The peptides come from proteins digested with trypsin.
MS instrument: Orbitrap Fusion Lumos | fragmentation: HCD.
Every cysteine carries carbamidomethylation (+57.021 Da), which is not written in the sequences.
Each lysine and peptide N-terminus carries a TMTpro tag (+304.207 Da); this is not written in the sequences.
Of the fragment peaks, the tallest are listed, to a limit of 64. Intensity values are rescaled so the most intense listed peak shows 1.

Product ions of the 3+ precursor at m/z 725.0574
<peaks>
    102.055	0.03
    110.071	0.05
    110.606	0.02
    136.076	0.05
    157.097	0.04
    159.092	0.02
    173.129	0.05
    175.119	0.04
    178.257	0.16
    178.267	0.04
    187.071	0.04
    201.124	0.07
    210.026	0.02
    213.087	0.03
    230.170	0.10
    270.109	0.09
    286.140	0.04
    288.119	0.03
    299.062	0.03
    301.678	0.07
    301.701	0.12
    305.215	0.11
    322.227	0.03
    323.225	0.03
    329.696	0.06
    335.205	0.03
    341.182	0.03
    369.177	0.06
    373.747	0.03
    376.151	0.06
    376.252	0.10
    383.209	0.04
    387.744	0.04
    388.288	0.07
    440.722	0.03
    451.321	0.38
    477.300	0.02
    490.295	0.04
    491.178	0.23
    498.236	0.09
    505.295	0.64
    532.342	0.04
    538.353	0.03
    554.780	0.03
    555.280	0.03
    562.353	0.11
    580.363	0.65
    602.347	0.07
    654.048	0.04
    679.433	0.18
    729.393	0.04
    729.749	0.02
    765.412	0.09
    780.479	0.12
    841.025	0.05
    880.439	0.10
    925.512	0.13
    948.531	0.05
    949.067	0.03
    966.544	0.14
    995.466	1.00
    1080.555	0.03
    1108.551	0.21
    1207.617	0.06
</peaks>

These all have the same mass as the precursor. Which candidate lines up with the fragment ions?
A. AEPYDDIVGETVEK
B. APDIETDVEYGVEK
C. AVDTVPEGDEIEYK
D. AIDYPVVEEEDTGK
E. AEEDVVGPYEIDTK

A, sequence AEPYDDIVGETVEK. b and y ions matched to peaks: 13 for A, 4 for B, 2 for C, 2 for D and 4 for E.

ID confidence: confident, 99%
Ion assignments: 102.055 is imm E, 136.076 is imm Y, 157.097 is VG internal, 173.129 is TV-CO internal, 187.071 is GE internal, 201.124 is TV internal, 270.109 is GET-H2O internal, 286.140 is VGE internal, 288.119 is GET internal, 305.215 is whole tag, 376.151 is PYD internal, 376.252 is b1, 451.321 is y1, 477.300 is a2, 491.178 is PYDD internal, 505.295 is b2, 562.353 is y2-H2O, 580.363 is y2, 602.347 is b3, 679.433 is y3, 765.412 is b4, 780.479 is y4, 880.439 is b5, 948.531 is y6-H2O, 966.544 is y6, 995.466 is b6, 1080.555 is a7, 1108.551 is b7, 1207.617 is b8